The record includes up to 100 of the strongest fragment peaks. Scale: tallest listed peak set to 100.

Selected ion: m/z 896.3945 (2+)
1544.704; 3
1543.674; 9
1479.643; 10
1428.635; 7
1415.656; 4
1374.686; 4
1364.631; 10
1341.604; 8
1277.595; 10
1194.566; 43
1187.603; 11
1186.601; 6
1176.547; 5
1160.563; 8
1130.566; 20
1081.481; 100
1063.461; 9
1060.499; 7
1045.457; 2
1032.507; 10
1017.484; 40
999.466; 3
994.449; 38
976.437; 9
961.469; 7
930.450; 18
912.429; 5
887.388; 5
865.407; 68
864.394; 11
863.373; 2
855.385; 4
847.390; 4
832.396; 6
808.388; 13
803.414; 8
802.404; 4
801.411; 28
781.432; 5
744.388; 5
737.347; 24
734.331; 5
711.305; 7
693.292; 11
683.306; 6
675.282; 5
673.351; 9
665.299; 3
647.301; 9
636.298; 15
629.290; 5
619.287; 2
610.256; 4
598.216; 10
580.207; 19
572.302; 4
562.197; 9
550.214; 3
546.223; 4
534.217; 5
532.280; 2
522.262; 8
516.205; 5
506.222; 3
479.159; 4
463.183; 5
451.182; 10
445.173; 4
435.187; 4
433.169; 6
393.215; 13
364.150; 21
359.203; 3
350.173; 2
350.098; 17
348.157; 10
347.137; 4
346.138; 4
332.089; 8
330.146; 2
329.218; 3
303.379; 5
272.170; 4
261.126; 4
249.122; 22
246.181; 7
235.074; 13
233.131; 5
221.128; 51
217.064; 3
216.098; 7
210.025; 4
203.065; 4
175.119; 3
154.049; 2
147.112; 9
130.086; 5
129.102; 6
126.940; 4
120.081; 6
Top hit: TFDSM[Oxidation]LSEGATNEM[Oxidation]VK
Reliability: very high, 99%
Competing matches: none in contention
Modifications: oxidation on M5 and oxidation on M14; Molecular formula: C73H118N18O30S2; Theoretical neutral mass: 1790.7703 Da; Error: +2.3 ppm; Bond coverage: 14 of 15; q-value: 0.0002; From protein: glutathione-disulfide reductase (Gsr, A0A2B4RQZ5); Location: 262-277; Organism: Stylophora pistillata
Peak identities: 120.081 Imm-F; 129.102 y1-H2O; 130.086 y1-NH3; 147.112 y1; 203.065 internal-DS; 216.098 internal-TN; 217.064 internal-SM[Oxidation]-H2O; 221.128 a2; 233.131 internal-M[Oxidation]L-CO; 235.074 internal-SM[Oxidation]; 246.181 y2; 249.122 b2; 261.126 internal-M[Oxidation]L; 329.218 y3-CH4SO; 330.146 internal-SM[Oxidation]L-H2O; 332.089 internal-DSM[Oxidation]-H2O; 346.138 b3-H2O; 348.157 internal-SM[Oxidation]L; 350.098 internal-DSM[Oxidation]; 364.150 b3; 393.215 y3; 433.169 b4-H2O; 435.187 internal-SM[Oxidation]LS; 451.182 b4; 463.183 internal-DSM[Oxidation]L; 522.262 y4; 534.217 b5-CH4SO; 572.302 y5-CH4SO; 580.207 b5-H2O; 598.216 b5; 636.298 y5; 647.301 b6-CH4SO; 673.351 y6-CH4SO; 683.306 a6; 693.292 b6-H2O; 711.305 b6; 734.331 b7-CH4SO; 737.347 y6; 744.388 y7-CH4SO; 801.411 y8-CH4SO; 808.388 y7; 847.390 y8-H2O; 863.373 b8-CH4SO; 864.394 precursor-CH4SO²⁺; 865.407 y8; 887.388 precursor-H2O²⁺; 930.450 y9-CH4SO; 976.437 y9-H2O; 994.449 y9; 1017.484 y10-CH4SO; 1063.461 y10-H2O; 1081.481 y10; 1130.566 y11-CH4SO; 1176.547 y11-H2O; 1194.566 y11; 1277.595 y12-CH4SO; 1341.604 y12; 1364.631 y13-CH4SO; 1428.635 y13; 1543.674 y14

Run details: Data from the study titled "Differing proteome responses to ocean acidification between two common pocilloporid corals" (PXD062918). Species sampled: Stylophora pistillata. Conditions of this sample: material: whole body tissue; treatment: seawater pCO2 ~940 ppm; time: 62 days; medium: seawater at 28 C; method: Q Exactive HF, label-free. The peptides result from digestion with trypsin. Fragmented by HCD.